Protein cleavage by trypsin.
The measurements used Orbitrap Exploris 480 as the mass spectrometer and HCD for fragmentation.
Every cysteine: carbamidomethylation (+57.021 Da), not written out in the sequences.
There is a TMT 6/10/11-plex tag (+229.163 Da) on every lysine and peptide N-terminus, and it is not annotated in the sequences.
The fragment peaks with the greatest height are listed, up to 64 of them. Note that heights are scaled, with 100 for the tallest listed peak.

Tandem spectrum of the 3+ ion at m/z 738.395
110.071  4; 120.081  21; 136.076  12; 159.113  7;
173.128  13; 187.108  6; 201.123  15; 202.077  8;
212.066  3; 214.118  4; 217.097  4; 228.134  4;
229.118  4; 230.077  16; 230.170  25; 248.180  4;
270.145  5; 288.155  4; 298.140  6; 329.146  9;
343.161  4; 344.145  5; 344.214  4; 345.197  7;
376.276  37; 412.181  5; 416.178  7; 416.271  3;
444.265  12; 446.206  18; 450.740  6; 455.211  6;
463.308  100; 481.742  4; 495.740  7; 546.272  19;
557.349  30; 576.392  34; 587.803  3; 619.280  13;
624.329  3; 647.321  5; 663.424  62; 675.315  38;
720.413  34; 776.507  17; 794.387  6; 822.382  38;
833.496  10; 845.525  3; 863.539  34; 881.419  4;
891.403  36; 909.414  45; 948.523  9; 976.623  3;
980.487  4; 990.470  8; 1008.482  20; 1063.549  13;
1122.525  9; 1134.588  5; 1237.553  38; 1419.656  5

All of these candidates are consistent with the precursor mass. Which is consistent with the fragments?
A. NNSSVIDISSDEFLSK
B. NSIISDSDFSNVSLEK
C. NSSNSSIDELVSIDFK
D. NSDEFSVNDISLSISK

Option D. Matched b and y ions stand at 4 for A, 2 for B, 2 for C and 15 for D.

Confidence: confident, 99%
Annotation:
- imm F, 120.081
- SV-CO internal, 159.113
- IS-CO internal, 173.128
- SV internal, 187.108
- IS internal, 201.123
- VN internal, 214.118
- DI internal, 229.118
- ND internal, 230.077
- intact tag, 230.170
- SLS-H2O internal, 270.145
- SLS internal, 288.155
- VND internal, 329.146
- NDI internal, 343.161
- b1, 344.214
- y1, 376.276
- SVND internal, 416.178
- y2, 463.308
- b3, 546.272
- y3, 576.392
- a4, 647.321
- y4, 663.424
- b4, 675.315
- y5, 776.507
- a5, 794.387
- b5, 822.382
- y6-H2O, 845.525
- y6, 863.539
- a6, 881.419
- b6-H2O, 891.403
- b6, 909.414
- y7, 976.623
- a7, 980.487
- b7-H2O, 990.470
- b7, 1008.482
- b8, 1122.525
- b9, 1237.553
- b11-H2O, 1419.656